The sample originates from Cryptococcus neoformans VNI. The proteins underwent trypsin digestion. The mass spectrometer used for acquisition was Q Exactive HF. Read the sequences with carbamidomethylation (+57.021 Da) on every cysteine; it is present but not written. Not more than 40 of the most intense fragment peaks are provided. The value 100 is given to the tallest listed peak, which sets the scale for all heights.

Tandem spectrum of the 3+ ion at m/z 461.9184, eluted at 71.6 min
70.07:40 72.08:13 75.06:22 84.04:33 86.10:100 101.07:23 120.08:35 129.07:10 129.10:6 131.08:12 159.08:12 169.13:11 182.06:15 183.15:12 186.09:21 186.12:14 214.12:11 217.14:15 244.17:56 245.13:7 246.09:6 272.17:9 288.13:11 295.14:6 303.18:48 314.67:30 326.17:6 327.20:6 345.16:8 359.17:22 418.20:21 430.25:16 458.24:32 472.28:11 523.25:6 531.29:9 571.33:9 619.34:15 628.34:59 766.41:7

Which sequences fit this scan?
IMNVIGQPIDQR
ID confidence: very high, 99%
Other possibilities: none in contention

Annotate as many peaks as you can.
70.07 [imm P], 72.08 [imm V], 84.04 [imm Q-NH3], 86.10 [imm L/I], 101.07 [imm Q], 186.09 [int(GQ)], 186.12 [int(NV-CO)], 214.12 [int(NV)], 217.14 [a(2)], 245.13 [b(2)], 246.09 [int(MN)], 303.18 [y(2)], 314.67 [y(5)++], 326.17 [int(PID)], 327.20 [int(NVI)], 345.16 [int(MNV)], 359.17 [b(3)], 418.20 [y(3)], 430.25 [a(4)], 458.24 [b(4)], 531.29 [y(4)], 571.33 [b(5)]

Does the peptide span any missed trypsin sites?
It has none.